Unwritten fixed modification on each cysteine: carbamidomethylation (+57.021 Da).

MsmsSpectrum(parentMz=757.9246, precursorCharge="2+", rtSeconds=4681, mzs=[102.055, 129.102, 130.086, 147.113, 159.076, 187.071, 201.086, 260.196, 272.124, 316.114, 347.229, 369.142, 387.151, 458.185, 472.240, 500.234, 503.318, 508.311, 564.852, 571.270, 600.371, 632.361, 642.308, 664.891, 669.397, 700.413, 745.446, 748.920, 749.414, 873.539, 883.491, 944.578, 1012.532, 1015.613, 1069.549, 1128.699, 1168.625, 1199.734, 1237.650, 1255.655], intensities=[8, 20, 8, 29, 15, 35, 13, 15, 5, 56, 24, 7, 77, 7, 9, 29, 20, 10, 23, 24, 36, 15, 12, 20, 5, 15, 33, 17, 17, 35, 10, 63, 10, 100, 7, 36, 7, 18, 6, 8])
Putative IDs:
1) DAEALAAKLEGVSLK | very high
PTMs: none
Formula: C66H115N17O23
Bond coverage: 14 of 14
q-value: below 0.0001
Organism: Bacteroides intestinalis
Precursor neutral mass: 1513.835 Da
Fragment assignments:
mz,ion
102.06,imm(E)
129.10,y1-H2O
130.09,y1-NH3
147.11,y1
159.08,a2
187.07,b2
201.09,AE internal
260.20,y2
272.12,AEA internal
316.11,b3
347.23,y3
369.14,b4-H2O
387.15,b4
472.24,a5
500.23,b5
503.32,y5
508.31,y10^2
564.85,y11^2
571.27,b6
600.37,y12^2
632.36,y6
642.31,b7
664.89,y13^2
700.41,y14^2
745.45,y7
748.92,prec-H2O^2
749.41,prec-NH3^2
873.54,y8
883.49,b9
944.58,y9
1012.53,b10
1015.61,y10
1069.55,b11
1128.70,y11
1168.63,b12
1199.73,y12
1237.65,b13-H2O
1255.66,b13

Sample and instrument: For digestion, trypsin was used. How were the spectra acquired? On Orbitrap Exploris 480, using HCD.